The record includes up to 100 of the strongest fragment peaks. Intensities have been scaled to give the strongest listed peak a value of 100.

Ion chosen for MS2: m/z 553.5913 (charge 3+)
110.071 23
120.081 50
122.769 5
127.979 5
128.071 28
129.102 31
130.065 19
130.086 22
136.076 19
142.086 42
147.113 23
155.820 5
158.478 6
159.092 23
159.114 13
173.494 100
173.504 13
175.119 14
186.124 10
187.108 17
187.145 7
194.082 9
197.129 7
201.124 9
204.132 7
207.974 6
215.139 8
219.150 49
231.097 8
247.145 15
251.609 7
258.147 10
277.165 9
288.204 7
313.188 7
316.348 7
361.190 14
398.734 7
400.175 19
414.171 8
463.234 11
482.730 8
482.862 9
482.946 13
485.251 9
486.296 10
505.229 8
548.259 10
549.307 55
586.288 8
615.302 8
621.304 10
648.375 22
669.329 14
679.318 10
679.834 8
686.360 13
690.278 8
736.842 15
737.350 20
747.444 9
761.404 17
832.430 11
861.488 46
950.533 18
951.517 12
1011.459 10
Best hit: K[Carboxymethyl]DWSDHALWWEK [likely, 75%]; or something unlisted [long shot, 25%]
Fragment annotation: {"y1": 147.113, "y5": 761.404, "y6": 832.430, "y7 2+": 485.251, "y9 2+": 586.288, "y10 2+": 679.318, "y11 2+": 736.842, "b5": 690.278, "b6 2+": 414.171, "b8": 1011.459, "y1-H2O": 129.102, "y1-NH3": 130.086, "y2-H2O": 258.147, "a1": 159.114, "Imm-H": 110.071, "Imm-W": 159.092, "y11 2+ 13C": 737.350}

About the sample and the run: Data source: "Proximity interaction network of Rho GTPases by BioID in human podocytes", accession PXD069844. The biological material was derived from Homo sapiens. The sample: material: immortalized podocytes, streptavidin pulldown; treatment: BioID bait Rac1; genotype: wild type. enzyme=trypsin. Data acquired on Orbitrap Fusion.